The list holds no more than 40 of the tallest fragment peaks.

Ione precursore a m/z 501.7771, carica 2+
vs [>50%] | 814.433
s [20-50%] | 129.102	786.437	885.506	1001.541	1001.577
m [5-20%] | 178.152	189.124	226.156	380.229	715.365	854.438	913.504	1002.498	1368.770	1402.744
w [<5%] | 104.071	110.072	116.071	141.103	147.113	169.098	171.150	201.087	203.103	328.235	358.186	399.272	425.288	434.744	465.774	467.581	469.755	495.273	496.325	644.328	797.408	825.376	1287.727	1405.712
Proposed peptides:
1) KEKEEAVVA (confidence 98%)
Modifications: none
Backbone bonds with an ion: 4 of 8
Protein match: RNA-binding protein 42 (RBM42, Q9BTD8)
Protein positions: 246-254
Organism: Homo sapiens
Fragment matches: y2 at 189.124 | b6(2+) at 358.186 | b5 at 644.328 | b6 at 715.365 | a7 at 786.437 | b7-NH3 at 797.408 | b7 at 814.433 | a8 at 885.506 | b8 at 913.504

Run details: The sample was prepared from Homo sapiens. The sample: strain: HCT116; material: colon cancer cells. The peptides were not produced by a protease digestion step. Acquired on Orbitrap Fusion Lumos.